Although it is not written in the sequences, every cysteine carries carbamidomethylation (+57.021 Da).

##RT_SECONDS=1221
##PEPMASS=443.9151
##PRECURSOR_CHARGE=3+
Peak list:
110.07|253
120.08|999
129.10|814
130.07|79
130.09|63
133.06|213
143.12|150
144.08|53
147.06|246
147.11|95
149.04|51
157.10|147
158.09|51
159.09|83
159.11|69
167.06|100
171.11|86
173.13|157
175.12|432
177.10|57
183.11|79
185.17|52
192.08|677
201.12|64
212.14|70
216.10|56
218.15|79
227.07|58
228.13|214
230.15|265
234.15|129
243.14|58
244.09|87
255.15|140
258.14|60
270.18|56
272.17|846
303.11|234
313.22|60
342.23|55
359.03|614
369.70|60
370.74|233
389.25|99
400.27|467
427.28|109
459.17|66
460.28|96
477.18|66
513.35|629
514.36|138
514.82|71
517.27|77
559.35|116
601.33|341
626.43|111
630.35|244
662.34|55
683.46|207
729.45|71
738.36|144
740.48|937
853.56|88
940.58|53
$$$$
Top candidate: (+43.01)-MQSSIGGLLKPR
Estimated confidence: 0.85
Matched intensity: 41%
Cleavages seen: 9 of 11
Precursor neutral mass: 1328.723 Da
Fragment assignments: y7 = 740.48; y2 = 272.17; y4 = 513.35; y3 = 400.27; y1 = 175.12; a1 = 147.06; b2 = 303.11; y7(2+) = 370.74; internal-IGG = 228.13; y6 = 683.46; y2-NH3 = 255.15; y5 = 626.43; y8(2+) = 427.28; y8 = 853.56; b4-H2O = 459.17; b4 = 477.18; internal-SIG = 258.14; y6(2+) = 342.23; y1-NH3 = 158.09

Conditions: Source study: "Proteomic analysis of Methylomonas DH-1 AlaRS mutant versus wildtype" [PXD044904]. Sample from Methylomonas sp. Experimental condition: strain: DH-1; material: cells; medium: nitrate mineral salts medium with 20% methane. Protease used: trypsin. Instrument = Q Exactive Plus; fragmentation = HCD.